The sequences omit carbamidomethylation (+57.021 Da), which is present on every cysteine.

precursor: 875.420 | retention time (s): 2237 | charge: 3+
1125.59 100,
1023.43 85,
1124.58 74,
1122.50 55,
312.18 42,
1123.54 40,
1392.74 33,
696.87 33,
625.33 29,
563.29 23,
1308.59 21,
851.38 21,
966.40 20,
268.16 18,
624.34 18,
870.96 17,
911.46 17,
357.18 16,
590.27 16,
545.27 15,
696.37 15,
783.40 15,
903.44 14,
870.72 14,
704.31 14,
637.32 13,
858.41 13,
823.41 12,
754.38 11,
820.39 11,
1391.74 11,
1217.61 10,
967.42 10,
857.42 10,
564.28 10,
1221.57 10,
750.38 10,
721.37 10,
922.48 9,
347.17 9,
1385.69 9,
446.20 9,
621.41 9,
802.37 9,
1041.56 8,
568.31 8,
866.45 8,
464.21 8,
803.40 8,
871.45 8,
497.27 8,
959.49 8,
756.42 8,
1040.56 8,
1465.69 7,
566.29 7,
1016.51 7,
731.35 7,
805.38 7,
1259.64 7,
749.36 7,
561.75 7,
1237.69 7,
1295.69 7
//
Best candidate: GTSFAVWAPTAAGVSVVGDFNGWDGR, probability 99%
Modifications: none
Elemental formula: C119H170N32O36
Calculated monoisotopic mass: 2623.2455 Da
Source protein: 1,4-alpha-glucan branching enzyme GlgB (glgB, Q1D654)
Taxon: Myxococcus xanthus
Measured neutral mass: 2623.238 Da
Stretches of unproven order: G1-A5, P9-G13, G22-W23, D24-R26
Assignments: 347.17 = y3 | 446.20 = b5-18 | 464.21 = b5 | 497.27 = internal PTAAGV | 545.27 = b6-18 | 561.75 = y10^2 | 563.29 = b6 | 590.27 = y5 | 704.31 = y6 | 731.35 = b7-18 | 749.36 = b7 | 802.37 = b8-18 | 820.39 = b8 | 851.38 = y7 | 966.40 = y8 | 1023.43 = y9 | 1122.50 = y10 | 1217.61 = b13 | 1221.57 = y11 | 1308.59 = y12 | 1385.69 = b15-18

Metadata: Biological source: Myxococcus xanthus. Recorded for this sample: material: cells; treatment: biotin 100 µM and cephalexin 35 µg/ml; time: 4 h; medium: 1% CTT liquid medium; extract: streptavidin enrichment of biotinylated proteins, on-bead tryptic digest. Digested with trypsin. Spectra from Orbitrap Exploris 480, fragmentation method HCD.